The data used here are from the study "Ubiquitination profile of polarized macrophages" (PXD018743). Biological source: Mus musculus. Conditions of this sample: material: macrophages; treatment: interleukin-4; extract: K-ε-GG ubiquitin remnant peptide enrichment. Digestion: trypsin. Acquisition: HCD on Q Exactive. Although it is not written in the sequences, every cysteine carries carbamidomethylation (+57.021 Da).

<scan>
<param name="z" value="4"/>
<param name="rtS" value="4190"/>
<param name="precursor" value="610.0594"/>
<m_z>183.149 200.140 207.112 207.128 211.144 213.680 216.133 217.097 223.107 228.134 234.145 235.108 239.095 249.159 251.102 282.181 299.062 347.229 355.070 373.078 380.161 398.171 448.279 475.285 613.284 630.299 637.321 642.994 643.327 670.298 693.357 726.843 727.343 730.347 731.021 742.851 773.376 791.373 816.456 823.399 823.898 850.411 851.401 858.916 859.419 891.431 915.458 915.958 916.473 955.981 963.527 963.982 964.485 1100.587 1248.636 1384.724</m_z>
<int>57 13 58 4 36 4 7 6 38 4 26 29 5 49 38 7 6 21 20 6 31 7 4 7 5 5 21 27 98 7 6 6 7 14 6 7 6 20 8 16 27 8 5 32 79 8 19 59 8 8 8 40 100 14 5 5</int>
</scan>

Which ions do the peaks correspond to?
a2 = 207.112; y16(2+) = 963.982; y14(2+) = 858.916; b3-H2O = 380.161; b2 = 235.108; y16(3+) = 642.994; y13(2+) isotope = 823.898; y2 = 234.145; y3 = 347.229; y15(2+) = 915.458; y13(2+) = 823.399; y9 = 1100.587; y8 = 963.527; y7 = 816.456; y14-NH3(2+) = 850.411; b3 = 398.171; internal PLA = 282.181; y2-H2O = 216.133; y4 = 475.285; b2-H2O = 217.097; y11 = 1384.724

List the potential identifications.
  FSYIPLATCHFHFNNLQLSK (confident, 99%)

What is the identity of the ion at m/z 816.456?
The peak at m/z 816.456 is the ion y7, which here means the last 7 residues (NNLQLSK), charge 1+.

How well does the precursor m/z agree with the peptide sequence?
Error in ppm: +1.5 (calculated m/z 610.0585).

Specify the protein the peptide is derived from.
Uncharacterized protein (Gvin4, Q8C9P2), residues 296 to 315.

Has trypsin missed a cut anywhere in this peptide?
The peptide contains none.